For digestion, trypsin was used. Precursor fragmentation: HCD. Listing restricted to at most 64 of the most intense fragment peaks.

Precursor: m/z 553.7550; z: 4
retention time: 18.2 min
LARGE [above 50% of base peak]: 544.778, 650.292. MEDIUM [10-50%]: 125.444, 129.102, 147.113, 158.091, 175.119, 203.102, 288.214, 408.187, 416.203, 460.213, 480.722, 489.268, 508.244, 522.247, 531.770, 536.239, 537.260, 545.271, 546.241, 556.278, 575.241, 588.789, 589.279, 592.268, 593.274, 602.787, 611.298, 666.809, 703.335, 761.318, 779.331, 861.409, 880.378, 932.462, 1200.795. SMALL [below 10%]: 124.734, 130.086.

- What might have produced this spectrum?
    RSSEDKQEMLQTEGSQC(cam)AK - 0.99

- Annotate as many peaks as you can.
  y6	650.292
b9^2	546.241
b8^2	480.722
y7	779.331
b5	575.241
y8	880.378
b10^2	602.787
y1-H2O	129.102
b6	703.335
y5	593.274
y1	147.113
y7-H2O	761.318
b4	460.213
b7^2	416.203
b11^2	666.809
y1-NH3	130.086

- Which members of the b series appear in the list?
  b4, b5, b6, b7, b8, b9, b10 and b11.

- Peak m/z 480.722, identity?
  You are looking at b8^2 at m/z 480.722, which corresponds to the first 8 residues (RSSEDKQE), charge 2+.